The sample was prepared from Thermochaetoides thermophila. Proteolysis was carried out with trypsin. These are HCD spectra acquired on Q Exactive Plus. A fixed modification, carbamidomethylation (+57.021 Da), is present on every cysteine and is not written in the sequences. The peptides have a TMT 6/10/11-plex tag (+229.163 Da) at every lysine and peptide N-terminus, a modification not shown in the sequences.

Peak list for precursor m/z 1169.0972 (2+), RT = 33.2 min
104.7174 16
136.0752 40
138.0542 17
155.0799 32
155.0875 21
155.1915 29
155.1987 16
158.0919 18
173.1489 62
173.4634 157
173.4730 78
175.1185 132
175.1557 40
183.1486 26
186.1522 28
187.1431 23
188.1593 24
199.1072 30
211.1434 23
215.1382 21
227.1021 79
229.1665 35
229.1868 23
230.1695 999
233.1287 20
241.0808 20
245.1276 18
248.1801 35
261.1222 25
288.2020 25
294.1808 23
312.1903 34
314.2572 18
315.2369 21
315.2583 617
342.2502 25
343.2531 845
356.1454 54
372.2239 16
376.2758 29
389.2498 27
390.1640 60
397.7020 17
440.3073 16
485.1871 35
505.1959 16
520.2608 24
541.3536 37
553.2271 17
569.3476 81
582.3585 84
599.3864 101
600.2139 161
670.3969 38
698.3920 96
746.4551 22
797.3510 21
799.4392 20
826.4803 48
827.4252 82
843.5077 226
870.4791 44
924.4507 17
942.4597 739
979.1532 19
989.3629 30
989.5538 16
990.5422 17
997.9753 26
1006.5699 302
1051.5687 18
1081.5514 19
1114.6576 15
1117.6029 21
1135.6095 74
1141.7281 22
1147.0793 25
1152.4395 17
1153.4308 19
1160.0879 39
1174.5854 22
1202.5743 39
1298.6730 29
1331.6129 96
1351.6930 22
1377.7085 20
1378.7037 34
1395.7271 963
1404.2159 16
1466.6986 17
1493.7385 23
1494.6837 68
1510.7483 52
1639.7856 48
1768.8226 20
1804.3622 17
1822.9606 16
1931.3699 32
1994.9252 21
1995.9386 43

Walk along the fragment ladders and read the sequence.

The precursor, m/z 1169.0972 with charge state 2+, has neutral mass 2336.180 Da.

y-ion series, C-terminus onward, starting at 19.018 (water plus a proton):
y1 175.1185: +156.1007 = R
y2 288.2020: +113.0835 = L/I
y3 389.2498: +101.0478 = T
y5 599.3864: +210.1366 = a gap that may be L/I + P (this step gives no order)
y6 746.4551: +147.0687 = F
y7 843.5077: +97.0526 = P
y8 1006.5699: +163.0622 = Y
y9 1135.6095: +129.0396 = E
y10 1298.6730: +163.0635 = Y
y11 1395.7271: +97.0541 = P
y12 1510.7483: +115.0212 = D
y13 1639.7856: +129.0373 = E
y14 1768.8226: +129.0370 = E
y16 1994.9252: +226.1026 = a gap that may be E + P (this step gives no order)
Intact peptide (MH+) less the final y ion: 342.26 = L/I with the terminal +229.16

Here is the b series, read from the N-terminus and starting from a proton (1.007):
b1 343.2531: +342.2458 = L/I with the terminal +229.16
b2 440.3073: +97.0542 = P
b3 569.3476: +129.0403 = E
b4 698.3920: +129.0444 = E
b5 827.4252: +129.0332 = E
b6 942.4597: +115.0345 = D
b8 1202.5743: +260.1146 = a gap that may be L/I + M(+15.99), or P + Y (this step gives no order)
b9 1331.6129: +129.0386 = E
b10 1494.6837: +163.0708 = Y

Sequence with mass gaps: LPEEEDPYEYPF[210.1366 Da]TLR. L = Leu or Ile.

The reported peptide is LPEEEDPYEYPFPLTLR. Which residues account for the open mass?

- PL: calculated 210.137, observed 210.1366
Its calculated mass is 2336.178 Da, and the precursor gives 2336.180.

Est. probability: 0.99
What each peak is: {"175.1185": "y1", "288.2020": "y2", "389.2498": "y3", "599.3864": "y5", "746.4551": "y6", "843.5077": "y7", "1006.5699": "y8", "1135.6095": "y9", "1298.6730": "y10", "1395.7271": "y11", "1510.7483": "y12", "1639.7856": "y13", "1768.8226": "y14", "1994.9252": "y16", "997.9753": "y16(2+)", "343.2531": "b1", "440.3073": "b2", "569.3476": "b3", "698.3920": "b4", "827.4252": "b5", "942.4597": "b6", "1202.5743": "b8", "1331.6129": "b9", "1494.6837": "b10", "158.0919": "y1-NH3", "372.2239": "y3-NH3", "582.3585": "y5-NH3", "826.4803": "y7-NH3", "989.5538": "y8-NH3", "1117.6029": "y9-H2O", "1377.7085": "y11-H2O", "1378.7037": "y11-NH3", "1493.7385": "y12-NH3", "924.4507": "b6-H2O", "315.2583": "a1", "541.3536": "a3", "670.3969": "a4", "799.4392": "a5", "1174.5854": "a8", "1160.0879": "parent-H2O(2+)", "183.1486": "int. PL-CO", "187.1431": "int. LT-CO", "199.1072": "int. PE-CO", "211.1434": "int. PL", "215.1382": "int. LT", "227.1021": "int. PE", "233.1287": "int. PY-CO", "245.1276": "int. PF", "261.1222": "int. PY", "294.1808": "int. PLT-H2O", "312.1903": "int. PLT", "356.1454": "int. PEE", "390.1640": "int. PYE", "485.1871": "int. PEEE", "553.2271": "int. PYEY", "600.2139": "int. PEEED", "797.3510": "int. PYEYPF", "136.0752": "immonium Y", "230.1695": "cleaved tag", "1995.9386": "y16 13C"}